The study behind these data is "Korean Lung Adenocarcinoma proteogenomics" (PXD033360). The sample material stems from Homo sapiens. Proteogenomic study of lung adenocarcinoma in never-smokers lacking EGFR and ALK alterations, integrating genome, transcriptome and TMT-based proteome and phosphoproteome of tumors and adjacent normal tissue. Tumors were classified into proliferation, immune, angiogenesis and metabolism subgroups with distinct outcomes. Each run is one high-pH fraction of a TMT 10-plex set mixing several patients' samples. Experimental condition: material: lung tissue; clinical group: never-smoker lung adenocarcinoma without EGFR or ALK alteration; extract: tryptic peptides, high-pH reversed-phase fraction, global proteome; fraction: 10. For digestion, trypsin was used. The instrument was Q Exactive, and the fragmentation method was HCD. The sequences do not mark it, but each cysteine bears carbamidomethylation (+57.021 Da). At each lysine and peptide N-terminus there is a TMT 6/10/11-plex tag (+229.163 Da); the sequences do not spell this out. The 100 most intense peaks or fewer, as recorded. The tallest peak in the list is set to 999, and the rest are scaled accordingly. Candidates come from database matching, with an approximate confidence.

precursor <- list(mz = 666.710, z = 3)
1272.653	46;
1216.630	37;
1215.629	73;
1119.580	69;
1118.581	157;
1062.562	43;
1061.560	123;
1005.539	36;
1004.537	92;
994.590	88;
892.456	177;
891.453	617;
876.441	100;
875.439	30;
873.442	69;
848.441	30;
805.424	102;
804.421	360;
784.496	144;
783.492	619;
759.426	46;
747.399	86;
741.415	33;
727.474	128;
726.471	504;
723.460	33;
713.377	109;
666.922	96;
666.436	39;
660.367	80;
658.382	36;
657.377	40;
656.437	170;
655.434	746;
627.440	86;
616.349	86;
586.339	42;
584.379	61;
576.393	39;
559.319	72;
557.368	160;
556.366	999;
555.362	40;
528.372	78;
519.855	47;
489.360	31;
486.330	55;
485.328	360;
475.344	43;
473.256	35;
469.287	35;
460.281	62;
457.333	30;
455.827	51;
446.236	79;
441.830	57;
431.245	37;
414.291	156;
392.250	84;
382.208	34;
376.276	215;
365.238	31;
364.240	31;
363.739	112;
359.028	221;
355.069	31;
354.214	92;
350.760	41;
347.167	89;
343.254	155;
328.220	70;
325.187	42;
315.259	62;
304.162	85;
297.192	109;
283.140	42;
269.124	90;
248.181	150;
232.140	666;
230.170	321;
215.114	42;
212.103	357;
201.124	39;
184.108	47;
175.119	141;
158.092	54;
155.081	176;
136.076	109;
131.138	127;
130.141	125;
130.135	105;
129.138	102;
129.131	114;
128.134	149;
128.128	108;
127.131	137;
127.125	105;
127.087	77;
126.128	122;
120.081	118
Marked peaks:
y1: 175.119
y2: 232.140
y3: 347.167
y4: 446.236
y5: 559.319
y6: 660.367
y7: 747.399
y8: 804.421
y9: 891.453
y10: 1004.537
y11: 1061.560
y12: 1118.581
y13: 1215.629
y14: 1272.653
b1: 343.254
b2: 414.291
b3: 485.328
b4: 556.366
b5: 655.434
b6: 726.471
b7: 783.492
b10: 994.590
y1-NH3: 158.092
y2-NH3: 215.114
y9-H2O: 873.442
y16-NH3^2: 713.377
a1: 315.259
a3: 457.333
a4: 528.372
a5: 627.440
internal GP-CO: 127.087
internal GP: 155.081
internal LS: 201.124
internal GPG: 212.103
internal GPGG: 269.124
internal AGPG: 283.140
internal VAGP: 325.187
intact tag: 230.170
tag reporter: 126.128
tag reporter: 127.125
tag reporter: 127.131
tag reporter: 128.128
tag reporter: 128.134
tag reporter: 129.131
tag reporter: 129.138
tag reporter: 130.135
tag reporter: 130.141
tag reporter: 131.138
b3 13C: 486.330
b4 13C: 557.368
b5 13C: 656.437
b6 13C: 727.474
b7 13C: 784.496
y8 13C: 805.424
y9 13C: 892.456
y10 13C: 1005.539
y11 13C: 1062.562
y12 13C: 1119.580
y13 13C: 1216.630
Ranked matches:
1) LAAAVAGPGGLSGSTLVDGR (confidence 99%)
Molecular formula: C83[13C]4H149N24[15N]O28
Intensity explained: 79%
Cleavages seen: 19 of 19
From protein: Ubiquitin carboxyl-terminal hydrolase 24 (USP24, Q9UPU5)
Protein positions: 682-701
Neutral mass: 1997.108 Da
Stretches of unproven order: none